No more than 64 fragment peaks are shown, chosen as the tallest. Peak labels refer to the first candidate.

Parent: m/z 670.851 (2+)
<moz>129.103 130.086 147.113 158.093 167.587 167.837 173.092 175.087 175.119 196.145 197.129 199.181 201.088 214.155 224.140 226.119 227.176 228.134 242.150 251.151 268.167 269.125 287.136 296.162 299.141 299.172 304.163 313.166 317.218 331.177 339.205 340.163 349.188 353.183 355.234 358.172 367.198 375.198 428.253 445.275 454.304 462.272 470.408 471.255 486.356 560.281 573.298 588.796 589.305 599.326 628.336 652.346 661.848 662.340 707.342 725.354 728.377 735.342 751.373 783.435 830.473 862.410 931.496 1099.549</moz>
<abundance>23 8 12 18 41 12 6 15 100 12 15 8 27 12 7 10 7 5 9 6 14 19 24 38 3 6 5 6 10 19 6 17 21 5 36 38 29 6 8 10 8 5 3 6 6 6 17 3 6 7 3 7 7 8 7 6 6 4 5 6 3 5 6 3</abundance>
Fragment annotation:
147.113 y1 +K
349.188 y2 +W(+15.99)
462.272 y3 +L
599.326 y4 +H
728.377 y5 +E
1099.549 y8 +ENK
242.150 b2 +QL
129.103 y1-H2O
130.086 y1-NH3
331.177 y2-H2O
224.140 b2-H2O
353.183 b3-H2O
725.354 b6-NH3
862.410 b7-NH3
588.796 b9-H2O^2
214.155 a2
661.848 precursor-H2O^2
662.340 precursor-NH3^2
Candidates:
  QLENKEHLW(+15.99)K [fair]
Observed mass: 1339.687 Da

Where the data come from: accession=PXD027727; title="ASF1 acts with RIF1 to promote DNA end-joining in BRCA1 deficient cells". Sample from Homo sapiens. Experimental condition: strain: HEK293T; material: cells; genotype: SFB tag knock-in at endogenous RIF1 N-terminus; treatment: bait: SFB-RIF1; extract: soluble fraction, tandem affinity purification. The enzyme used for digestion was trypsin. Fragmentation by HCD; spectra measured on Q Exactive HF.